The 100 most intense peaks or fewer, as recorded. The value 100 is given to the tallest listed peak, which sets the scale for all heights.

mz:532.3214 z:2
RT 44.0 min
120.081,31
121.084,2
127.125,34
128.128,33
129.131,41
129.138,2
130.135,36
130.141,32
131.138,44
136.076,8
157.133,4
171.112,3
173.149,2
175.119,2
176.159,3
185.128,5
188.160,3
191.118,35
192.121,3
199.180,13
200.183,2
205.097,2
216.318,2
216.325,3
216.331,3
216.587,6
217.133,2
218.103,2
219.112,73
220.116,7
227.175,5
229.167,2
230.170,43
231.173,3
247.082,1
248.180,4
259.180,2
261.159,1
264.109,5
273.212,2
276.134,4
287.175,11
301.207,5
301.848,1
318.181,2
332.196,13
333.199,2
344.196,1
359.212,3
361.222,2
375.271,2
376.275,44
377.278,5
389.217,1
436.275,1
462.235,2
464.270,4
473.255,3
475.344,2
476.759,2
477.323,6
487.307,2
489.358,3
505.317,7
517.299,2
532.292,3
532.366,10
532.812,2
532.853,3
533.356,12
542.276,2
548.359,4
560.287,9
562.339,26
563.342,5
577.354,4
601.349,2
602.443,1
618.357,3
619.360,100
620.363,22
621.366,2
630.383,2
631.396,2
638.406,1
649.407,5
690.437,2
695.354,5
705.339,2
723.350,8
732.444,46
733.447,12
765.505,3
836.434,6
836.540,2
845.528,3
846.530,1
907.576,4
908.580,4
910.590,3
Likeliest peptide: FAILGGEK(tmt), 99%
Monoisotopic mass: 1062.6276 Da
Error: +0.6 ppm
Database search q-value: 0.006
Protein: Hemocyanin type 1 (A0A7R6RYX0)
Protein positions: 3257-3264
Measured neutral mass: 1062.628 Da
Order taken from the database: F1-A2
Fragment assignments:
y1: 376.275
y2: 505.317
y3: 562.339
y4: 619.360
y5: 732.444
y6: 845.528
b2: 219.112
b3: 332.196
y2-H2O: 487.307
y4-H2O: 601.349
a2: 191.118
internal AI-CO: 157.133
internal LG: 171.112
internal AI: 185.128
internal IL-CO: 199.180
internal IL: 227.175
imm. F: 120.081
intact tag: 230.170
tag reporter: 127.125
tag reporter: 128.128
tag reporter: 129.131
tag reporter: 129.138
tag reporter: 130.135
tag reporter: 130.141
tag reporter: 131.138
imm. F iso1: 121.084
a2 iso1: 192.121
internal IL-CO iso1: 200.183
b2 iso1: 220.116
intact tag iso1: 231.173
b3 iso1: 333.199
y1 iso1: 377.278
y3 iso1: 563.342
y4 iso1: 620.363
y4 iso2: 621.366
y5 iso1: 733.447
y6 iso1: 846.530

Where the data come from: Origin (species): Haliotis discus hannai. Sample conditions: run type: fraction series; material: cerebral ganglion; time of day: 00:00 (group D) and 12:00 (group L) mixed in TMT set. Cleavage enzyme: trypsin. The measurements used LTQ FT as the mass spectrometer and HCD for fragmentation.